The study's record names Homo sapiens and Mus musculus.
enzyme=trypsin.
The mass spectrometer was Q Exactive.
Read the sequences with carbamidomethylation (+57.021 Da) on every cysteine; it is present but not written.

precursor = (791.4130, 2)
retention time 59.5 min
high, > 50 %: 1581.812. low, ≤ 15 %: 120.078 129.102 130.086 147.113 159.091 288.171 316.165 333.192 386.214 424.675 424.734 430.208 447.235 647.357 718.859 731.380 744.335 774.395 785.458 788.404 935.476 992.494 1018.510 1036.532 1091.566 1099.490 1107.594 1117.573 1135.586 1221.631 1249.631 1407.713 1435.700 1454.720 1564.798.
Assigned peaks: 147.113: y1 +K; 333.192: y2 +W; 447.235: y3 +N; 647.357: y5 +TV; 386.214: b3 +RTQ; 731.380: b6 +PTF; 788.404: b7 +G; 935.476: b8 +F; 1036.532: b9 +T; 1135.586: b10 +V; 1249.631: b11 +N; 1435.700: b12 +W; 129.102: y1-18; 130.086: y1-17; 316.165: y2-17; 430.208: y3-17; 1407.713: y12-18; 1018.510: b9-18; 1117.573: b10-18; 1107.594: a10; 1221.631: a11; 1581.812: precursor; 120.078: F immonium; 159.091: W immonium
Matches:
  RTQPTFGFTVNWK	0.99
Chemical formula: C74H108N20O19; Calculated mass: 1580.8100 Da; Backbone bonds with an ion: 8 of 12; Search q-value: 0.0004; Precursor neutral mass: 1580.811 Da; Residues whose order the peaks leave open: R1-Q3, P4-F6